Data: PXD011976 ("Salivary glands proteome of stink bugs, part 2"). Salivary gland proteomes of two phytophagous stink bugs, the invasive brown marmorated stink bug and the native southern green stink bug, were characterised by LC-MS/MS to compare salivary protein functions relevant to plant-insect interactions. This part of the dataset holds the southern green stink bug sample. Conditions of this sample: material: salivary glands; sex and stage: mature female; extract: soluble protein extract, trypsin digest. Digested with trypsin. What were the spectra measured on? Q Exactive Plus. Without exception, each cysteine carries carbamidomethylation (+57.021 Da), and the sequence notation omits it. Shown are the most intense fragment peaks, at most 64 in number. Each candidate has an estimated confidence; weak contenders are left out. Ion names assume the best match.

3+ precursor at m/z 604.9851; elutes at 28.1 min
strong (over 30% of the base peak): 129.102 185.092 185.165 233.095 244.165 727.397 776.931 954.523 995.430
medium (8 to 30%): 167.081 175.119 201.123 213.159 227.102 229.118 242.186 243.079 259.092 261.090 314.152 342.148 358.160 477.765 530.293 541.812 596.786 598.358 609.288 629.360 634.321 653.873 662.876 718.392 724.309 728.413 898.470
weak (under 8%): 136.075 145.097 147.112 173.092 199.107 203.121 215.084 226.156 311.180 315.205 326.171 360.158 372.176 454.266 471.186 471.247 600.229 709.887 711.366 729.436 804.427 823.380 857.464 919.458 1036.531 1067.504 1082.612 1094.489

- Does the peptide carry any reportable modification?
  No, none to report.

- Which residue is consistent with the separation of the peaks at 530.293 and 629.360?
  The interval measures 99.067 and matches valine (V), residue mass 99.068.

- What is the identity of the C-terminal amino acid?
  That is lysine (K).

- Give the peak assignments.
  m/z 129.10: y1-H2O
m/z 147.11: y1
m/z 199.11: int(PE-CO)
m/z 201.12: int(VE-CO)
m/z 226.16: y2-H2O
m/z 227.10: int(PE)
m/z 229.12: int(VE)
m/z 233.10: a2
m/z 242.19: int(LK)
m/z 243.08: b2-H2O
m/z 244.17: y2
m/z 259.09: int(EE)
m/z 261.09: b2
m/z 315.21: y3
m/z 326.17: int(PEV)
m/z 342.15: b3-H2O
m/z 358.16: int(VEE)
m/z 360.16: b3
m/z 372.18: int(EEL)
m/z 454.27: int(KPEV)
m/z 471.19: b4-H2O
m/z 471.25: int(VEEL)
m/z 477.77: y9 2+
m/z 530.29: y5
m/z 541.81: y10 2+
m/z 598.36: y11 2+
m/z 600.23: b5-H2O
m/z 629.36: y6
m/z 653.87: y12-H2O 2+
m/z 662.88: y12 2+
m/z 718.39: y13-H2O 2+
m/z 727.40: y13 2+
m/z 776.93: y14 2+
m/z 857.46: y8
m/z 954.52: y9
m/z 1067.50: b9-H2O
m/z 1082.61: y10

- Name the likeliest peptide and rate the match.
  EMVEELKPEVVSQAPK [0.99]

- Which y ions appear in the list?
  y1, y2, y3, y5, y6, y8, y9, y10, y11, y12, y13 and y14.